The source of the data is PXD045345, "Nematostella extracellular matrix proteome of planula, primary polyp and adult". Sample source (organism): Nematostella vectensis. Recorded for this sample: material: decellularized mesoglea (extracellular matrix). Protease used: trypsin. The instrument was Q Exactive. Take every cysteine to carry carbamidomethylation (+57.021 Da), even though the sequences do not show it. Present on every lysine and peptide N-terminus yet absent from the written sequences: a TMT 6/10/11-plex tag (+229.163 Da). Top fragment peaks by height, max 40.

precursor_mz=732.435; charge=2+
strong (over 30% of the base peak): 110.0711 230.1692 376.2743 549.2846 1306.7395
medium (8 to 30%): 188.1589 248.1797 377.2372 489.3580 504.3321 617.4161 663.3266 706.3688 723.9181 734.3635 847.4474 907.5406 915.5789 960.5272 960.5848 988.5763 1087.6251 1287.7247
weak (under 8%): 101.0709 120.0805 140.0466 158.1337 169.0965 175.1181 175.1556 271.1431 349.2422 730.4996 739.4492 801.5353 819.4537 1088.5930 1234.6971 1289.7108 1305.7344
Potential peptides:
1. FGDNAILQK, firm, 99%
Elemental formula: C61[13C]8H112N14[15N]2O18
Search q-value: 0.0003
Protein: Trypsin-containing gene product A (trypsin A, A0A1T4JH19)
Residues: 221-229
Order not fixed by the main ion series: G2-D3
Peak labels: 101.07 Q immonium | 120.08 F immonium | 230.17 cleaved tag | 349.24 a1 | 376.27 y1 | 377.24 b1 | 504.33 y2 | 549.28 b3 | 617.42 y3 | 663.33 b4 | 706.37 a5 | 723.92 p-NH3²⁺ | 730.50 y4 | 734.36 b5 | 801.54 y5 | 819.45 a6 | 847.45 b6 | 915.58 y6 | 960.53 b7 | 1087.63 y8 | 1088.59 b8